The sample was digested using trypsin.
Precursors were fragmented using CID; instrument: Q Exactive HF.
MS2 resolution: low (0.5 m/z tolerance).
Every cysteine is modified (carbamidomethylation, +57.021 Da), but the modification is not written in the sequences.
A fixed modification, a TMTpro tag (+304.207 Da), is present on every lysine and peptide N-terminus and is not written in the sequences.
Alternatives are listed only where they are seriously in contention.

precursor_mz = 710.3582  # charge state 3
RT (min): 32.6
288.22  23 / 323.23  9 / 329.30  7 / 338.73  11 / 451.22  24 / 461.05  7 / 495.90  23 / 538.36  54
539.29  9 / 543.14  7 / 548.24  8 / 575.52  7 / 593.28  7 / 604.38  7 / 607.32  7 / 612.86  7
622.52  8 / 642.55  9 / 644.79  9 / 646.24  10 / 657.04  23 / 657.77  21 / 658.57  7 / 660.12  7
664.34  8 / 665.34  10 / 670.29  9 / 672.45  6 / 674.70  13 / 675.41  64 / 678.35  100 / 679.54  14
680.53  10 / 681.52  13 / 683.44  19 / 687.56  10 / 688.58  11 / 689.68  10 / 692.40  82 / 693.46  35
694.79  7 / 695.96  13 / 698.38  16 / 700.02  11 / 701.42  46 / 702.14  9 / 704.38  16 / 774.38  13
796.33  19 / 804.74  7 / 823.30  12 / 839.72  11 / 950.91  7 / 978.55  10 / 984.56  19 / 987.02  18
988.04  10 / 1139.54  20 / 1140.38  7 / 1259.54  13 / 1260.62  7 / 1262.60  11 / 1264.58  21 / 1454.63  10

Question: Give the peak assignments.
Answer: 538.36 [y2 +SK], 675.41 [y3 +H], 774.38 [y4 +V], 495.90 [y6++ +SE], 607.32 [b3 +SSQ], 823.30 [b5 +SE], 1139.54 [b8 +NSD], 678.35 [b10++ +SE], 1454.63 [b11 +V], 796.33 [b12++ +H], 839.72 [b13++ +S], 644.79 [y9-H2O++], 451.22 [y1 or a2], 704.38 [prec-H2O+++], 539.29 [y2 13C], 1140.38 [b8 13C]

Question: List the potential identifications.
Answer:
#1 SSQSENSDSEVHSK (99%)

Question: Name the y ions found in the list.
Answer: y2, y3, y4 and y6.

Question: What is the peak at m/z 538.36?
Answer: The annotation at m/z 538.36 is y2, which stands for the last 2 residues (SK), charge 1+.

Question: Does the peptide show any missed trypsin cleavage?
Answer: No missed sites.

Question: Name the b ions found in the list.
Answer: b3, b5, b8, b10, b11, b12 and b13.